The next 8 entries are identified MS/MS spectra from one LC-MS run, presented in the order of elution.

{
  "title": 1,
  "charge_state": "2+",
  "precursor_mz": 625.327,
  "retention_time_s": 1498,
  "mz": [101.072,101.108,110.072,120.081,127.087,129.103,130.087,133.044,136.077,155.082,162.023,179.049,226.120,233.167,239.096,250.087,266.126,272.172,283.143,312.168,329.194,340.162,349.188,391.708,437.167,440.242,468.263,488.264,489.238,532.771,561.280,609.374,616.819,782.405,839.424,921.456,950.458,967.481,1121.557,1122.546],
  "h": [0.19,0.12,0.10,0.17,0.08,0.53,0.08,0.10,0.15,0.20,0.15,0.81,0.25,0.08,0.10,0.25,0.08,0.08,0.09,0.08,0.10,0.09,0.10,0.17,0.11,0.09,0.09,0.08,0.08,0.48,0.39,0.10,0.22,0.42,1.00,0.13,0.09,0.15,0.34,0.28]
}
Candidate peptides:
1. KGPQGPPQMGPR 0.99
Matched intensity: 58%
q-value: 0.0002
Peaks accounted for:
m/z 839.42: y8
m/z 532.77: y10 2+
m/z 782.41: y7
m/z 561.28: y11 2+
m/z 1121.56: y11
m/z 226.12: internal-PQ
m/z 616.82: precursor-NH3 2+
m/z 155.08: internal-GP
m/z 101.07: imm(Q)
m/z 391.71: y7 2+
m/z 967.48: y9
m/z 921.46: b9
m/z 101.11: a1
m/z 329.19: y3
m/z 950.46: y9-NH3
m/z 340.16: internal-GPQG
m/z 468.26: b5
m/z 283.14: internal-GPQ
m/z 272.17: y2
m/z 312.17: y3-NH3
m/z 127.09: internal-GP-CO

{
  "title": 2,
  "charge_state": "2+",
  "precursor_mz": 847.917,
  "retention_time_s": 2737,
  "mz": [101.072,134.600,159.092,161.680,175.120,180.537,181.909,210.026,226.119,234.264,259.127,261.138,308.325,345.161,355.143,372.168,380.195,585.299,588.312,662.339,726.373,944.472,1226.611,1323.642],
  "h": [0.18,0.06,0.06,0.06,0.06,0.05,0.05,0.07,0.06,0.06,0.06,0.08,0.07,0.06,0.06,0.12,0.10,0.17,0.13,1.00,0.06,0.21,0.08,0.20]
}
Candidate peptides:
1. WGQPGPGAGPTTPGTGTR 0.90
Matched intensity: 80%
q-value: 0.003
Peaks accounted for:
m/z 662.34: y15 2+
m/z 944.47: y10
m/z 1323.64: y15
m/z 101.07: imm(Q)
m/z 585.30: y13 2+
m/z 588.31: y6
m/z 372.17: b3
m/z 380.20: internal-QPGP
m/z 1226.61: y14
m/z 175.12: y1
m/z 159.09: imm(W)
m/z 355.14: b3-NH3
m/z 226.12: internal-QP
m/z 726.37: y16 2+

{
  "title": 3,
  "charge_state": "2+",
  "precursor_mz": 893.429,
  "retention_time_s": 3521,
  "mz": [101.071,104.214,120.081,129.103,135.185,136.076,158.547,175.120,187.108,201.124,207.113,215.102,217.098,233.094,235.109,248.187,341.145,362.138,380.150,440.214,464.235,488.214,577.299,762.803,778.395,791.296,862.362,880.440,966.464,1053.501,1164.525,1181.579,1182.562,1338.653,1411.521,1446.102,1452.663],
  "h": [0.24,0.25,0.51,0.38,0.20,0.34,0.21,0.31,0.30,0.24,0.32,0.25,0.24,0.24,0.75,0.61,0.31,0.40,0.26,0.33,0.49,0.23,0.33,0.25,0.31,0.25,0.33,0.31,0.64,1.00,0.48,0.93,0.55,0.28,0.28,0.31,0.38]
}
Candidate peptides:
1. FSVDGVQSSTSNLSTEK 0.90
Matched intensity: 55%
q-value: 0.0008
Peaks accounted for:
m/z 1053.50: y10
m/z 1181.58: y11
m/z 235.11: b2
m/z 966.46: y9
m/z 120.08: imm(F)
m/z 464.24: y4
m/z 1164.53: y11-NH3
m/z 1452.66: y14
m/z 129.10: y1-H2O
m/z 207.11: a2
m/z 778.40: y7
m/z 187.11: internal-SV
m/z 215.10: internal-VD
m/z 201.12: internal-LS
m/z 217.10: b2-H2O
m/z 101.07: imm(Q)
m/z 488.21: b5-H2O

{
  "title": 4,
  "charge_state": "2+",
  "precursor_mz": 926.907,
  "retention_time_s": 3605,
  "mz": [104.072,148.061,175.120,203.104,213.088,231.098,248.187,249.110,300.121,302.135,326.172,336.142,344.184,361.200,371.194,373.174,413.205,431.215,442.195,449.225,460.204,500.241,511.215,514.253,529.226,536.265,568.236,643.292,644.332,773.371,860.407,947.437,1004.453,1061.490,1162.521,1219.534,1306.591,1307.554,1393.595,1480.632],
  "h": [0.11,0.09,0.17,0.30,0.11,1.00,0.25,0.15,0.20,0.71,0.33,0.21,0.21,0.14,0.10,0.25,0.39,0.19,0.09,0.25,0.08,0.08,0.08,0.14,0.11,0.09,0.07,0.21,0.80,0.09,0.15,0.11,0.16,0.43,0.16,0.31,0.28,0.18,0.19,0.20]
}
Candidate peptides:
1. TEAASSSGTGGSSEPWWR 0.99
Matched intensity: 64%
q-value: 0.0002
Peaks accounted for:
m/z 231.10: b2
m/z 644.33: y4
m/z 302.14: b3
m/z 1061.49: y9
m/z 1219.53: y11
m/z 203.10: a2
m/z 1306.59: y12
m/z 373.17: b4
m/z 1480.63: y14
m/z 1393.60: y13
m/z 175.12: y1
m/z 1004.45: y8
m/z 1162.52: y10
m/z 860.41: y6
m/z 361.20: y2
m/z 947.44: y7
m/z 529.23: b6-H2O
m/z 213.09: b2-H2O
m/z 442.20: b5-H2O
m/z 773.37: y5
m/z 460.20: b5

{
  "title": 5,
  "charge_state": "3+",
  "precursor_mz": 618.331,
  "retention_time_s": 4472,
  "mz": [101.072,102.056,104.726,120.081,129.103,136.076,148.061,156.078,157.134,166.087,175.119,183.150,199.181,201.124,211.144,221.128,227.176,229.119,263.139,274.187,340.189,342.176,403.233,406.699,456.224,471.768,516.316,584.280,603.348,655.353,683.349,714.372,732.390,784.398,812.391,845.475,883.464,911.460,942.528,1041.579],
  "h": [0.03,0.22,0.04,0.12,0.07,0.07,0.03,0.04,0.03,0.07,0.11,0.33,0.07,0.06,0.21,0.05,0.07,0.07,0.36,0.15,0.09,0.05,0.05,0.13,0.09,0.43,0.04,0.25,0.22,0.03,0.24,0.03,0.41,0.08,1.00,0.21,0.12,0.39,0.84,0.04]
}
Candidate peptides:
1. RPSDGAVEVPLESIEVR 0.99
Matched intensity: 84%
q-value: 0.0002
Peaks accounted for:
m/z 812.39: b8
m/z 942.53: y8
m/z 471.77: y8 2+
m/z 732.39: y6
m/z 911.46: b9
m/z 183.15: internal-PL-CO
m/z 584.28: b6
m/z 683.35: b7
m/z 102.06: imm(E)
m/z 603.35: y5
m/z 211.14: internal-PL
m/z 845.48: y7
m/z 274.19: y2
m/z 406.70: b8 2+
m/z 883.46: a9
m/z 175.12: y1
m/z 456.22: b4
m/z 340.19: internal-PLE
m/z 784.40: a8
m/z 229.12: internal-VE
m/z 201.12: internal-SI
m/z 342.18: b7 2+
m/z 403.23: y3
m/z 516.32: y4
m/z 655.35: a7

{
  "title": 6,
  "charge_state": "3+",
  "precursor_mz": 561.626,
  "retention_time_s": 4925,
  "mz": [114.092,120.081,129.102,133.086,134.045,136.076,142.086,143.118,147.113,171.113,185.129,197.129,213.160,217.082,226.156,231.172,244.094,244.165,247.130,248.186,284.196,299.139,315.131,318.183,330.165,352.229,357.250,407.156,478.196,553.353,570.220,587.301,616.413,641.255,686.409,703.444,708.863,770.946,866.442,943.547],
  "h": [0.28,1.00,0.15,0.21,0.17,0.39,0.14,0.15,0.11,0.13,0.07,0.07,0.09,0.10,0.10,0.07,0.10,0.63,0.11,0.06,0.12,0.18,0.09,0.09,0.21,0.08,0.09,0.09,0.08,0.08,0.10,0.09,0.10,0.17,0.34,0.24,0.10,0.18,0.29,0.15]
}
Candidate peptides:
1. YYDQAVSGISEIIPK 0.99
Matched intensity: 41%
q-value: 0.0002
Peaks accounted for:
m/z 244.17: y2
m/z 136.08: imm(Y)
m/z 686.41: y6
m/z 330.17: internal-ISE
m/z 299.14: a2
m/z 641.26: b5
m/z 943.55: y9
m/z 129.10: y1-H2O
m/z 147.11: y1
m/z 226.16: y2-H2O
m/z 570.22: b4
m/z 315.13: internal-DQA
m/z 357.25: y3
m/z 407.16: internal-YDQ
m/z 478.20: internal-YDQA

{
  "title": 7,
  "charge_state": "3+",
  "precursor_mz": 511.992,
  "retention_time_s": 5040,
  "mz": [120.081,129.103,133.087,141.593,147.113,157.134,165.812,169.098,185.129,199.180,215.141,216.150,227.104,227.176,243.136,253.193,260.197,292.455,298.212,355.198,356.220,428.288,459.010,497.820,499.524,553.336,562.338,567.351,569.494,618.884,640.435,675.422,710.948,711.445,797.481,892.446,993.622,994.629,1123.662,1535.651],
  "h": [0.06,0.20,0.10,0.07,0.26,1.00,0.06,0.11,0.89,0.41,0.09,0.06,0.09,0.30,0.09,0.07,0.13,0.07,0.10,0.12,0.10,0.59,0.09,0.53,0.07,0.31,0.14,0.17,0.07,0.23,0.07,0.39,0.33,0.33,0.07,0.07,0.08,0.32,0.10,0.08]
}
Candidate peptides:
1. LALIEPEKLVPALK 0.99
Matched intensity: 88%
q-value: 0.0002
Peaks accounted for:
m/z 157.13: a2
m/z 185.13: b2
m/z 428.29: y4
m/z 497.82: y9 2+
m/z 199.18: internal-LI-CO
m/z 675.42: y12 2+
m/z 711.45: y13 2+ 13C
m/z 710.95: y13 2+
m/z 994.63: y9
m/z 553.34: y10-H2O 2+
m/z 227.18: internal-LI
m/z 147.11: y1
m/z 618.88: y11 2+
m/z 129.10: y1-H2O
m/z 567.35: internal-PEKLV
m/z 562.34: y10 2+
m/z 260.20: y2
m/z 355.20: internal-PEK
m/z 169.10: internal-PA
m/z 298.21: b3
m/z 356.22: internal-LIE
m/z 1123.66: y10
m/z 243.14: internal-IE
m/z 215.14: internal-IE-CO
m/z 227.10: internal-EP
m/z 640.44: y6

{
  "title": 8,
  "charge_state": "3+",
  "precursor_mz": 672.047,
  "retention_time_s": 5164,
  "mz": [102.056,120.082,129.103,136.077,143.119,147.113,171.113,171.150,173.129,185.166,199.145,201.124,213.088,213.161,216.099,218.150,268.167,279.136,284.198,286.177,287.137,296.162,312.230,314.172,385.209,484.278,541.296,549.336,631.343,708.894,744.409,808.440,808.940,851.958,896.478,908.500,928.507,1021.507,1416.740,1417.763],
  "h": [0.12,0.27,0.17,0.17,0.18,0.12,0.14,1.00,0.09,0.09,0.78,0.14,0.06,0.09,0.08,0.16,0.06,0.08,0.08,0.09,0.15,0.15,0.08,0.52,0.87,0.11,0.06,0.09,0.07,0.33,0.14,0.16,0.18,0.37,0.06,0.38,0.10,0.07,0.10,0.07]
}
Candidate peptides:
1. VVLSGAAPLGKDLEDAFIAK 0.90
Matched intensity: 65%
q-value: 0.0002
Peaks accounted for:
m/z 171.15: a2
m/z 199.15: b2
m/z 908.50: y18 2+
m/z 851.96: y17 2+
m/z 708.89: y13 2+
m/z 120.08: imm(F)
m/z 143.12: internal-LG-CO
m/z 808.94: y16 2+ 13C
m/z 129.10: y1-H2O
m/z 218.15: y2
m/z 808.44: y16 2+
m/z 287.14: internal-SGAA
m/z 201.12: y2-NH3
m/z 744.41: y14 2+
m/z 171.11: internal-LG
m/z 147.11: y1
m/z 102.06: imm(E)
m/z 213.16: internal-VL
m/z 185.17: internal-VL-CO
m/z 216.10: internal-SGA
m/z 312.23: b3
m/z 268.17: internal-PLG

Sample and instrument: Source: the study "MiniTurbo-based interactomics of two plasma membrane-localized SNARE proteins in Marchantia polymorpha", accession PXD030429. The biological material was derived from Marchantia polymorpha. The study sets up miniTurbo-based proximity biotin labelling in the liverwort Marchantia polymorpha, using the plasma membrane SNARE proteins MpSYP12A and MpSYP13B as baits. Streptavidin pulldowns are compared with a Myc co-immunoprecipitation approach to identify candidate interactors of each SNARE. The proteins were cleaved with trypsin. Instrument: Q Exactive (fragmentation by HCD).